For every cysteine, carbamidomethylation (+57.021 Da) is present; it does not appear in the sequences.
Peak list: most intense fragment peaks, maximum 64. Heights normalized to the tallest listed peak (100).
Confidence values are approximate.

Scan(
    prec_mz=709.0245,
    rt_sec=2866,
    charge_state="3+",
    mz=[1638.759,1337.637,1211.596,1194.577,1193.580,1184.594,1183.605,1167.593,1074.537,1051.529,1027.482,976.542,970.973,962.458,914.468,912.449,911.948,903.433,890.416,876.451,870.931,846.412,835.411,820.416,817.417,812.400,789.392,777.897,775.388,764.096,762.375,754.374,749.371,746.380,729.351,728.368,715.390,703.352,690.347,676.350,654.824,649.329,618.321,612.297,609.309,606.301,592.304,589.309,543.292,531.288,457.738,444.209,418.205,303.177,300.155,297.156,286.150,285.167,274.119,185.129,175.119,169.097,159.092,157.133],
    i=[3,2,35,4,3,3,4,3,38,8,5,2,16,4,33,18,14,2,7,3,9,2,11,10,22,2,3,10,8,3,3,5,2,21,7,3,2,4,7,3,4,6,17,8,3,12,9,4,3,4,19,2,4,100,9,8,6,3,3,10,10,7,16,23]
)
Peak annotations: y2 303.177 | b9 1074.537 | b10 1211.596 | y8 914.468 | a2 157.133 | y7 817.417 | y6 746.380 | y8^2 457.738 | b16^2+i 912.449 | y5 618.321 | W immonium 159.092 | y16^2 970.973 | b16^2 911.948 | b10^2 606.301 | y1 175.119 | y14^2 820.416 | b2 185.129 | b3 300.155 | int. PAQ 297.156 | int. PAQSID 612.297 | y9 1051.529 | y6-NH3 729.351 | int. PA 169.097 | b12^2 690.347 | y2-NH3 286.150 | b13^2 754.374 | a10 1183.605 | b11^2 654.824 | precursor-NH3^3 703.352 | y16-NH3^2 962.458 | b10-NH3 1194.577 | y3 418.205 | y4 531.288 | y6-H2O 728.368 | y2-H2O 285.167 | y15^3 609.309 | b10-H2O 1193.580 | int. QSID 444.209 | b16-NH3^2 903.433
Sequences that fit: {"ALDWFGRLDHPAQSIDQR": "almost certain, 99%"}
Formula: C94H141N29O28; Monoisotopic mass: 2124.0501 Da; Precursor mass error: +0.7 ppm; Explained intensity: 82%; Residues the ladder does not order: A1-L2, F5-D9

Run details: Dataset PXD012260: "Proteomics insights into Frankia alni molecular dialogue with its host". Sampled organism(s): Frankia alni ACN14a. Recorded for this sample: strain: ACN14a. The sample was digested using trypsin. Mass spectrometer used: Q Exactive.